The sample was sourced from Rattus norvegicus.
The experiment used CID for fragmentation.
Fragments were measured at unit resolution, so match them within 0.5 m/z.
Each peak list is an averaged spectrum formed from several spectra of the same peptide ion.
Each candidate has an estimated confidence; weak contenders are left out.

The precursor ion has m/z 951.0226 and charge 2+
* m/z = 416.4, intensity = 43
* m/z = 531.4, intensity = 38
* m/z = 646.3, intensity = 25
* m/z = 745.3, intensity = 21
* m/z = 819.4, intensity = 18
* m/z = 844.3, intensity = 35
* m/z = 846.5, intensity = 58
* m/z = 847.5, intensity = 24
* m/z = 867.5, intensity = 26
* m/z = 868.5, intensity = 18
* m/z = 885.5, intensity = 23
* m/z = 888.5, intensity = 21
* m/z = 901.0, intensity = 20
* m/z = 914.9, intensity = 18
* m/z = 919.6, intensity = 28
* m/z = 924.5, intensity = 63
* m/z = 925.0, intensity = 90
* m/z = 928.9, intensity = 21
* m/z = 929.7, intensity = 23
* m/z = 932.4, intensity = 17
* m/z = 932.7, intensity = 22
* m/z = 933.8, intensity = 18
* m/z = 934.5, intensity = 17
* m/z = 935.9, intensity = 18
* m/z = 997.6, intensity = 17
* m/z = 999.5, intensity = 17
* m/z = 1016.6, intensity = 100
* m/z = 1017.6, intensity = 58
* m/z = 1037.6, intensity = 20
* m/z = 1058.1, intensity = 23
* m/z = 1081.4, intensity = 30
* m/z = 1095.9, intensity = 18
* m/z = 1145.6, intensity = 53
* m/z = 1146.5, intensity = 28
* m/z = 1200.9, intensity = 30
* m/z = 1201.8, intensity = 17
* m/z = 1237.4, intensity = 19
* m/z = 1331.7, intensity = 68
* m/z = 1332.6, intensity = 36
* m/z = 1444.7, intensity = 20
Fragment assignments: 1016.6 y9 | 1331.7 y11 | 924.5 b8-H2O | 846.5 y7 | 1017.6 y9 13C | 1145.6 y10 | 416.4 y3 | 531.4 y4 | 1332.6 y11 13C | 844.3 y14++ | 1146.5 y10 13C | 867.5 b7-H2O | 646.3 y5 | 847.5 y7 13C | 885.5 b7 | 745.3 y6 | 1444.7 y12 | 1037.6 b9-H2O | 868.5 b7-H2O 13C | 999.5 y9-NH3
Suggested sequence: TLIELWEGLTVDDIRK [99%]
Modifications: none
Elemental formula: C86H141N21O27
Matched intensity: 61%
Source protein: Succinyl-CoA:3-ketoacid coenzyme A transferase 1, mitochondrial (Oxct1, B2GV06)
Order not shown by the fragments: T1-L2, I3-E4, G8-L9, I14-K16